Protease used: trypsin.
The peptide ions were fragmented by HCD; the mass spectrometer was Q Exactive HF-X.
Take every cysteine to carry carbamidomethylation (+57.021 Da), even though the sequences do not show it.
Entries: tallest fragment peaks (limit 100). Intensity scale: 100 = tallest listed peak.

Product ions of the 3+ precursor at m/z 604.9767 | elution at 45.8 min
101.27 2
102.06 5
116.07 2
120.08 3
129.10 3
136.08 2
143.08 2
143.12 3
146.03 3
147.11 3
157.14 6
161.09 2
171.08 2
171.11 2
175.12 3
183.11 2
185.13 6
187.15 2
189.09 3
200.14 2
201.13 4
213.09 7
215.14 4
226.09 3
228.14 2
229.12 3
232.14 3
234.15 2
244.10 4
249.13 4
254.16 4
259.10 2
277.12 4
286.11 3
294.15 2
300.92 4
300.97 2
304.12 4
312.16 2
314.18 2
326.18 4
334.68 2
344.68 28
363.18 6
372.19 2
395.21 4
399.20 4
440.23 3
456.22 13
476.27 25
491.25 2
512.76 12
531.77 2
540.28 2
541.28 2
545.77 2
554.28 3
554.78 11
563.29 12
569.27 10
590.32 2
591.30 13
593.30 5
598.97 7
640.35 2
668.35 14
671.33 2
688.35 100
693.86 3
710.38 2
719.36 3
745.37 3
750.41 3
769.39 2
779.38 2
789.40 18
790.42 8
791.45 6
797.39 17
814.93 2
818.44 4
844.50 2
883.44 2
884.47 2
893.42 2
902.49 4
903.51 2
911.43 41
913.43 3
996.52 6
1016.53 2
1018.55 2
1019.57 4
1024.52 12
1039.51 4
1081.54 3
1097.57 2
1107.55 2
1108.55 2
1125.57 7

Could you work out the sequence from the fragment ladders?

The precursor ion (m/z 604.9767, charge 3+) has a neutral mass of 1811.908 Da.

Reading from the C-terminal end, the y series starts at water plus a proton (19.018):
y1 175.12: +156.10 = R
y2 232.14: +57.02 = G
y3 363.18: +131.04 = M
y4 476.27: +113.09 = L/I
y5 591.30: +115.03 = D
y6 688.35: +97.05 = P
y7 789.40: +101.05 = T
y8 902.49: +113.09 = L/I
y9 1016.53: +114.04 = N
MH+ minus the last y ion: 796.39 = a stretch that the mass alone does not identify

b series, reading in from the N-terminus, initial value a proton (1.007):
b2 254.16: +253.15 = a gap (could be P + R, in either order)
b ion 440.23: +186.07 = a gap (could be W, or A + D, or E + G, in either order)
b ion 569.27: +129.04 = E
b ion 668.35: +99.08 = V
b ion 797.39: +129.04 = E
b ion 911.43: +114.04 = N
b ion 1024.52: +113.09 = L/I
b ion 1125.57: +101.05 = T

Putting the steps together: [gap 253.15][gap 186.07]EVENLTPDLMGR. This is not a full sequence. I and L are not distinguished.

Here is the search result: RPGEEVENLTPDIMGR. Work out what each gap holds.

253.15 Da is RP, whose residues add up to 253.154.
186.07 Da is GE, whose residues add up to 186.064.
Its calculated mass is 1811.884 Da, and the precursor gives 1811.908.

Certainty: very high
What each peak is: {"y6+": 688.35, "b8+": 911.43, "y6++": 344.68, "y4+": 476.27, "y7+": 789.40, "b7+": 797.39, "b6+": 668.35, "y5+": 591.30, "b8++": 456.22, "b9++": 512.76, "b10++": 563.29, "b9+": 1024.52, "b10-NH3++": 554.78, "b5+": 569.27, "b10+": 1125.57, "prec-H2O+++": 598.97, "PD internal": 213.09, "y3+": 363.18, "a9+": 996.52, "imm. E": 102.06, "b7++": 399.20, "y7++": 395.21, "EN internal": 244.10, "PDI internal": 326.18, "LT internal": 215.14, "y8+": 902.49, "b2+": 254.16, "EV-CO internal": 201.13, "b4+": 440.23, "EV internal": 229.12, "EN-H2O internal": 226.09, "y1+": 175.12, "y2+": 232.14, "b10-H2O++": 554.28, "y6-NH3+": 671.33, "a10+": 1097.57, "b10-H2O+ M+1": 1108.55, "b10-H2O+": 1107.55, "NL-CO internal": 200.14, "a6+": 640.35, "b6++": 334.68, "NL internal": 228.14, "LT-CO internal": 187.15, "a7+": 769.39, "a5+": 541.28, "y9+": 1016.53, "EE internal": 259.10, "b7-H2O+": 779.38, "b8-H2O+": 893.42, "a8+": 883.44}